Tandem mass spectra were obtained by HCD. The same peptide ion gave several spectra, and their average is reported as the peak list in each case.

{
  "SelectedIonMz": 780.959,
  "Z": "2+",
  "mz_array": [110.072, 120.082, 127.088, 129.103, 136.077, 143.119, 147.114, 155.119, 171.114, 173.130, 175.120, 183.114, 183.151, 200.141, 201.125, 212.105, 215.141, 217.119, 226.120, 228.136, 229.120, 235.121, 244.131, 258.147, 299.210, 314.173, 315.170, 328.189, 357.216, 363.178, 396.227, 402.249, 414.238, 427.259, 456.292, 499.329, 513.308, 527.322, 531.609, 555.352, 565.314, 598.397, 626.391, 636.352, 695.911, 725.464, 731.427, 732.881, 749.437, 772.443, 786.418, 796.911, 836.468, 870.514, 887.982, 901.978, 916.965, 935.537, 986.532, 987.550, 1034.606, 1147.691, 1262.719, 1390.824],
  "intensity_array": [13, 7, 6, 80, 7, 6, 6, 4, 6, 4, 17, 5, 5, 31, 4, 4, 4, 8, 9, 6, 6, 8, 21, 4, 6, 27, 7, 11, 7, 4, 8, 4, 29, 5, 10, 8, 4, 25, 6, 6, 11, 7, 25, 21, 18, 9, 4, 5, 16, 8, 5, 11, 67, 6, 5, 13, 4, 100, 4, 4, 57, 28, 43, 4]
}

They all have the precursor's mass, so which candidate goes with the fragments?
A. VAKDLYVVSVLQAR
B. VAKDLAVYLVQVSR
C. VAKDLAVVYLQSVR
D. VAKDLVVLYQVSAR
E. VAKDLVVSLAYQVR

E, peptide VAKDLVVSLAYQVR. Matched fragment ions of the b and y series: 12 for A, 11 for B, 11 for C, 16 for D and 19 for E.

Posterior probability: 99%
Fragment ions: 136.077 -> Y immonium, 143.119 -> a2, 171.114 -> b2, 173.130 -> internal SL-CO, 175.120 -> y1, 183.114 -> internal SL-H2O, 200.141 -> internal AK, 201.125 -> internal SL, 228.136 -> internal QV, 229.120 -> internal DL, 244.131 -> internal KD, 299.210 -> b3, 315.170 -> internal AKD, 328.189 -> internal DLV, 357.216 -> internal KDL, 396.227 -> b4-H2O, 402.249 -> y3, 414.238 -> b4, 427.259 -> internal DLVV, 456.292 -> internal KDLV, 499.329 -> a5, 527.322 -> b5, 565.314 -> y4, 598.397 -> a6, 626.391 -> b6, 636.352 -> y5, 695.911 -> y12^2, 725.464 -> b7, 731.427 -> y13^2, 749.437 -> y6, 836.468 -> y7, 935.537 -> y8, 1034.606 -> y9, 1147.691 -> y10, 1262.719 -> y11, 1390.824 -> y12